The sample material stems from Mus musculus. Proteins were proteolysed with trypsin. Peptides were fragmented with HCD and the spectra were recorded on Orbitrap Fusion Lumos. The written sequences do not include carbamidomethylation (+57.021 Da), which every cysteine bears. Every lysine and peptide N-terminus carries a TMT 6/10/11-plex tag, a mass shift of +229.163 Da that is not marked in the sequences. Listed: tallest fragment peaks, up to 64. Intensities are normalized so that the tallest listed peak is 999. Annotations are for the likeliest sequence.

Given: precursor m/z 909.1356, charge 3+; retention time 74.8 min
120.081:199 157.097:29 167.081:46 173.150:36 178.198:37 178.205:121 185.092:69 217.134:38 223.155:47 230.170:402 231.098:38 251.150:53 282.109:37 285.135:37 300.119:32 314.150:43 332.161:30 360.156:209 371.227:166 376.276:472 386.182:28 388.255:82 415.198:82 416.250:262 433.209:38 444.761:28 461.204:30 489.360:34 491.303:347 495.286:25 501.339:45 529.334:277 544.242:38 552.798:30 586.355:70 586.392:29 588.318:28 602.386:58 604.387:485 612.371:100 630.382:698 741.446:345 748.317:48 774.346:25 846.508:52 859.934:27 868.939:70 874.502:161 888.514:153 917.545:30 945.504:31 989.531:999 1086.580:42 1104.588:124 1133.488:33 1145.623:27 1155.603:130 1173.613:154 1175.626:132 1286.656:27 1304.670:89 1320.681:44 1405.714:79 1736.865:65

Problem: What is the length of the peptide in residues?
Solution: 19 residues in total.

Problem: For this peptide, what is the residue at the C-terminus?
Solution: Lysine [K].

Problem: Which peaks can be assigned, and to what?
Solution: 376.276 (y1 +K) | 491.303 (y2 +D) | 604.387 (y3 +L) | 741.446 (y4 +H) | 371.227 (y4++) | 888.514 (y5 +F) | 444.761 (y5++) | 495.286 (y6++ +T) | 1104.588 (y7 +D) | 552.798 (y7++) | 1175.626 (y8 +A) | 588.318 (y8++) | 1304.670 (y9 +E) | 1405.714 (y10 +T) | 868.939 (y13++ +PSF) | 416.250 (b1 +W) | 529.334 (b2 +L) | 630.382 (b3 +T) | 874.502 (b5 +PF) | 989.531 (b6 +D) | 1086.580 (b7 +P) | 1173.613 (b8 +S) | 1320.681 (b9 +F) | 1286.656 (y9-H2O) | 859.934 (y13-H2O++) | 612.371 (b3-H2O) | 1155.603 (b8-H2O) | 388.255 (a1) | 501.339 (a2) | 602.386 (a3) | 846.508 (a5) | 1145.623 (a8) | 157.097 (int PS-CO) | 167.081 (int PS-H2O) | 185.092 (int PS) | 223.155 (int HL-CO) | 231.098 (int TE) | 251.150 (int HL) | 282.109 (int DPS-H2O) | 285.135 (int FH) | 300.119 (int DPS) | 314.150 (int PSF-H2O) | 332.161 (int PSF) | 360.156 (int PFD) | 386.182 (int TFH) | 433.209 (int PSFT) | 461.204 (int TPFD) | 544.242 (int PFDPS) | 120.081 (imm F) | 230.170 (tag ion)

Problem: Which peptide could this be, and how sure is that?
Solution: WLTPFDPSFTEADTFHLDK
Est. probability: 99%
Alternative assignments: nothing close

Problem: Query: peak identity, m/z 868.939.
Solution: The signal at m/z 868.939 is annotated y13++: the last 13 residues (PSFTEADTFHLDK), charge 2+.